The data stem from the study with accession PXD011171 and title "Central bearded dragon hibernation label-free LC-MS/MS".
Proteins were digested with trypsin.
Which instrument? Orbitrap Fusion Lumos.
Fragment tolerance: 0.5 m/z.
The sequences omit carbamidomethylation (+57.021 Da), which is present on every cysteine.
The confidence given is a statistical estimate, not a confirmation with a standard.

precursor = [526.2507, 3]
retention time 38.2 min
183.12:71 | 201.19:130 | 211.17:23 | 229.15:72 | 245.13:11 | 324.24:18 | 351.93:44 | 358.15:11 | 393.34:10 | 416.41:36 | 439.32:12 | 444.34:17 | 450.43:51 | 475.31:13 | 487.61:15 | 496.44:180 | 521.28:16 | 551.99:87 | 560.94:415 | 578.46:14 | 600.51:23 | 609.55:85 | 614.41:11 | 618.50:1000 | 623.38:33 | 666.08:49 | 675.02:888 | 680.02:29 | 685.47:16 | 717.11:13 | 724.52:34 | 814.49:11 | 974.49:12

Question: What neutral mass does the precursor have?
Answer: Neutral mass: 1575.730 Da; formula: (m/z − 1.00728) × 3.

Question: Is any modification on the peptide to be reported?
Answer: Negative.

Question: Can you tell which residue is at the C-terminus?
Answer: Arginine [R].

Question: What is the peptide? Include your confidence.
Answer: EVLDECEARVNSR
Assignment confidence: 0.99
Other candidates: none in contention

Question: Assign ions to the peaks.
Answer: a2 (201.19), b2-H2O (211.17), b2 (229.15), y6^2 (351.93), y7^2 (416.41), y11^3 (450.43), y8^2 (496.44), b9^2 or y9-H2O^2 (551.99), y9^2 (560.94), y10-H2O^2 (609.55), y10^2 (618.50), y11^2 (675.02), y12^2 (724.52)

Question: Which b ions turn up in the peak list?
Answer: b2.